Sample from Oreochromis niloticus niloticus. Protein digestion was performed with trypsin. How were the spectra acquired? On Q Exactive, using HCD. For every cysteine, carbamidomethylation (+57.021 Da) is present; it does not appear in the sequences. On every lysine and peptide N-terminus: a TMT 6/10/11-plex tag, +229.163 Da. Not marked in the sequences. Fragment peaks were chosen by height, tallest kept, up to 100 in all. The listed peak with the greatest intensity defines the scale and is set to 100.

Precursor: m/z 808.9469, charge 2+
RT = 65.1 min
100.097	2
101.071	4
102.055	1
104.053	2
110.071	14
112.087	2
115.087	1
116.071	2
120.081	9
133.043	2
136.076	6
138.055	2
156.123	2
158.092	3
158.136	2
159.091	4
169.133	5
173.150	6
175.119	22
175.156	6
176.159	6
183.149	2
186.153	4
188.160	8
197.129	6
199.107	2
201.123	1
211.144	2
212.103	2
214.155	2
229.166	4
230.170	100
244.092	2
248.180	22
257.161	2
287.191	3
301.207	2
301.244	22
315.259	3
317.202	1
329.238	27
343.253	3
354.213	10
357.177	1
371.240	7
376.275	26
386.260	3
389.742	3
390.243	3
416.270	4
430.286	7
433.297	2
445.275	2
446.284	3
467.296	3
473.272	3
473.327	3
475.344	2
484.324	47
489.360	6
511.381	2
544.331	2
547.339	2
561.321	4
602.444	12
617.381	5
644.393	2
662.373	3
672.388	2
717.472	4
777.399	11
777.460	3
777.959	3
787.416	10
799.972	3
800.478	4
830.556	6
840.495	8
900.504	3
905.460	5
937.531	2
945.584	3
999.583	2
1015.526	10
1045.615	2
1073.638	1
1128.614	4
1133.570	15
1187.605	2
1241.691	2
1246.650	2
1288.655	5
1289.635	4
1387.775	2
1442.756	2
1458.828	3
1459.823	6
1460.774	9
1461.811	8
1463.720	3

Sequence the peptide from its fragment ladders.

The neutral mass calculated from the precursor m/z 808.9469 and charge 2+ is 1615.879 Da.

With water plus a proton (19.018) as the starting point, the y ladder from the C-terminus reads:
y1 175.119: +156.101 = R
y3 371.240: +196.121 = tentatively P + V, order unknown
y4 484.324: +113.084 = L/I
y(n) 840.495: +356.171 = a gap, left open
y(n) 1187.605: +347.110 = a gap, left open
y(n) 1288.655: +101.050 = T
What remains between the final y ion and the whole peptide (MH+)? 328.23 = V with the terminal +229.16

From a start of one proton (1.007), the b ions read from the N-terminal end:
b1 329.238: +328.231 = V with the terminal +229.16
b2 430.286: +101.048 = T
b3 561.321: +131.035 = M
b4 662.373: +101.052 = T
b5 777.399: +115.026 = D
b6 905.460: +128.061 = Q
b8 1133.570: +228.110 = tentatively D + L/I, or E + V, or M + P, order unknown
b9 1246.650: +113.080 = L/I
From the final b ion to the whole peptide (MH+ minus water): 352.23 = a gap, left open

Partial sequence: VTMTDQ<gap 228.110>L<gap 196.121>R. Any L could be I.

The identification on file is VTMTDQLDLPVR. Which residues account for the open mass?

- LD: calculated 228.111, observed 228.110
- PV: calculated 196.121, observed 196.121
Calculated mass 1615.881 Da; observed 1615.879 Da.

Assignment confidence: 0.99
Peak identities: 101.07 (imm(Q)), 104.05 (imm(M)), 112.09 (imm(R-NH3)), 158.09 (y1-NH3+), 175.12 (y1+), 230.17 (cleaved tag), 257.16 (y2-NH3+), 301.24 (a1+), 329.24 (b1+), 354.21 (y3-NH3+), 357.18 (int. DQL), 371.24 (y3+), 430.29 (b2+), 467.30 (y4-NH3+), 484.32 (y4+), 561.32 (b3+), 662.37 (b4+), 777.40 (b5+), 840.50 (y7+), 905.46 (b6+), 1133.57 (b8+), 1187.61 (y10+), 1246.65 (b9+), 1288.66 (y11+)
Another precursor seems to contribute: VSQQDLDLLK/2 at m/z 808.98, with 376.28 (y1+), 416.27 (b2+), 489.36 (y2+), 544.33 (b3+), 602.44 (y3+), 672.39 (b4+), 717.47 (y4+), 787.42 (b5+), 830.56 (y5+), 900.50 (b6+), 945.58 (y6+), 1015.53 (b7+), 1073.64 (y7+), 1128.61 (b8+), 1241.69 (b9+)